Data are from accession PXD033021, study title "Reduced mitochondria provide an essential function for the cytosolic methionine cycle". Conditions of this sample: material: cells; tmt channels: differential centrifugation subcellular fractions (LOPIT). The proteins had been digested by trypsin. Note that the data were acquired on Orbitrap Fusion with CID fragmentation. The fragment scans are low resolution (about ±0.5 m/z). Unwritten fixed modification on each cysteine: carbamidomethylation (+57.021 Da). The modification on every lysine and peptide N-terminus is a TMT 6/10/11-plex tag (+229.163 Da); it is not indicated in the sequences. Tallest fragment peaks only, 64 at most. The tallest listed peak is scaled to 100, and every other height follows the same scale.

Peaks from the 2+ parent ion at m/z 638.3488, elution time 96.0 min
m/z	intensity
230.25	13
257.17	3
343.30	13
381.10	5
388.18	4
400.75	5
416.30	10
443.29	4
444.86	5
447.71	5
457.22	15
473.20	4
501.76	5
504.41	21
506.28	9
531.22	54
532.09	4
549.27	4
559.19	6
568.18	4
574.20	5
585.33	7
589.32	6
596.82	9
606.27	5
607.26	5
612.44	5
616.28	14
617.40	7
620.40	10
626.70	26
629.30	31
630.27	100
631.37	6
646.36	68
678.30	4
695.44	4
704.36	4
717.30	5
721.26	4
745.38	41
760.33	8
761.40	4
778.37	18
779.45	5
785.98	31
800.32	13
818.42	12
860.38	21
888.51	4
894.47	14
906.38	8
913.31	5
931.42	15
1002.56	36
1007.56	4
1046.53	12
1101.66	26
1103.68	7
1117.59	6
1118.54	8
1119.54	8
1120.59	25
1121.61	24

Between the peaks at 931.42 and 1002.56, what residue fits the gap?
Measured gap 71.14 versus residue mass 71.04: a match to alanine (A).

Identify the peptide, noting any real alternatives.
{"WDDATLAVR": "99%"}

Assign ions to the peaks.
630.27 is y6; 745.38 is y7; 860.38 is y8; 416.30 is b1; 531.22 is b2; 646.36 is b3; 717.30 is b4; 818.42 is b5; 931.42 is b6; 1002.56 is b7; 1101.66 is b8; 257.17 is y2-NH3; 612.44 is y6-H2O; 800.32 is b5-H2O; 913.31 is b6-H2O; 388.18 is a1; 629.30 is parent-H2O++; 532.09 is b2 iso1; 631.37 is y6 iso1